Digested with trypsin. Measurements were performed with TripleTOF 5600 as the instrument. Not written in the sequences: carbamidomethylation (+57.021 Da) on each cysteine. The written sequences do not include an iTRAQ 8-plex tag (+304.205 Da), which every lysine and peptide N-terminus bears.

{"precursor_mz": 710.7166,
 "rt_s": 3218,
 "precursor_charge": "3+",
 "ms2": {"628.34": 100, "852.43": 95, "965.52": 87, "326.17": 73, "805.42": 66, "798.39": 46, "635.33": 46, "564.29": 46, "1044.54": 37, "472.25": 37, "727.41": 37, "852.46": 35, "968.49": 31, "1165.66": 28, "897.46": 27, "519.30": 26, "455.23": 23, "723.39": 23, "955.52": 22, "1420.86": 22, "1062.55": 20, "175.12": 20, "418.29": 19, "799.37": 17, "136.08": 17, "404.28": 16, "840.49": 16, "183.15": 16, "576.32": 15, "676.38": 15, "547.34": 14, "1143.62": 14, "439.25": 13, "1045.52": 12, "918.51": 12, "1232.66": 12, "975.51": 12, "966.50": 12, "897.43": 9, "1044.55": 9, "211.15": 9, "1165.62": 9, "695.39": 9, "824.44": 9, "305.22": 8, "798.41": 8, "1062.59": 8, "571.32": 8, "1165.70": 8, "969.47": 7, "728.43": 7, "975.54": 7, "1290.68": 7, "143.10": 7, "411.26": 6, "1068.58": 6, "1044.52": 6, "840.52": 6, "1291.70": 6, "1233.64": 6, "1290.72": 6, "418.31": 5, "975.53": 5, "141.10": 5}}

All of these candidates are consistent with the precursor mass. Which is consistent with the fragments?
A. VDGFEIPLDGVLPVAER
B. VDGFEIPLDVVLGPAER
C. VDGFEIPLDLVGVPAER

C; VDGFEIPLDLVGVPAER.

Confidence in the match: 99%
Peak assignments:
175.12 → y1+
211.15 → IP internal
326.17 → PLD internal
404.28 → b1+
439.25 → IPLD internal
455.23 → y4-NH3+
472.25 → y4+
519.30 → b2+
571.32 → y5+
576.32 → b3+
628.34 → y6+
695.39 → y13-H2O++
723.39 → b4+
727.41 → y7+
824.44 → a5+
840.49 → y8+
852.43 → b5+
955.52 → y9+
965.52 → b6+
1044.55 → b7-H2O+
1062.59 → b7+
1165.66 → y11+
1290.68 → b9+
Likely co-fragmented peptide: IEEELGSVAVYAGANFR (3+, m/z 710.37): b2+ 547.34, y5+ 564.29, y6+ 635.33, b3+ 676.38, y7+ 798.39, b4+ 805.42, b5+ 918.51, y9+ 968.49, b6+ 975.53, b9+ 1232.66